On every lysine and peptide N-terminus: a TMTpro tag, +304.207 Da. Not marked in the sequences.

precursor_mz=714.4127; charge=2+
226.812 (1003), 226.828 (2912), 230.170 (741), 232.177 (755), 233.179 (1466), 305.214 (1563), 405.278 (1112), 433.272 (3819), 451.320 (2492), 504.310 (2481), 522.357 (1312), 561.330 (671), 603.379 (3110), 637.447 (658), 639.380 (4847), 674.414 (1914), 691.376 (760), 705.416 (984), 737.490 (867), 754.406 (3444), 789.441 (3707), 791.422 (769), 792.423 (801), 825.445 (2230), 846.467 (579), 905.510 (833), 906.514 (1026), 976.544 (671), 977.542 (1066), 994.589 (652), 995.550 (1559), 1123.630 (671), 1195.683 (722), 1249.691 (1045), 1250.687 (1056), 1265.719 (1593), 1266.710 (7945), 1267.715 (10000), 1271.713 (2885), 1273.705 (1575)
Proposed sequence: QAVAN(+0.98)GMK (99%)
PTMs: deamidation on N5; Elemental formula: C49[13C]14H108N12[15N]4O18S; Calculated monoisotopic mass: 1426.8099 Da; Precursor error: +0.6 ppm; Share of listed intensity explained: 42%; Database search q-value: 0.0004; Precursor neutral mass: 1426.811 Da; Residues the ladder does not order: none
Fragment annotation:
226.812 (1003) "?", 226.828 (2912) "?", 230.170 (741) "?", 232.177 (755) "?", 233.179 (1466) "?", 305.214 (1563) "intact tag", 405.278 (1112) "a1", 433.272 (3819) "b1", 451.320 (2492) "y1", 504.310 (2481) "b2", 522.357 (1312) "?", 561.330 (671) "?", 603.379 (3110) "b3", 637.447 (658) "?", 639.380 (4847) "y3", 674.414 (1914) "b4", 691.376 (760) "?", 705.416 (984) "?", 737.490 (867) "?", 754.406 (3444) "y4", 789.441 (3707) "b5", 791.422 (769) "?", 792.423 (801) "?", 825.445 (2230) "y5", 846.467 (579) "b6", 905.510 (833) "?", 906.514 (1026) "?", 976.544 (671) "?", 977.542 (1066) "?", 994.589 (652) "?", 995.550 (1559) "y7", 1123.630 (671) "?", 1195.683 (722) "?", 1249.691 (1045) "?", 1250.687 (1056) "?", 1265.719 (1593) "?", 1266.710 (7945) "?", 1267.715 (10000) "?", 1271.713 (2885) "?", 1273.705 (1575) "?"

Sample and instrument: The enzyme used for digestion was trypsin. Data acquired on Orbitrap Fusion Lumos.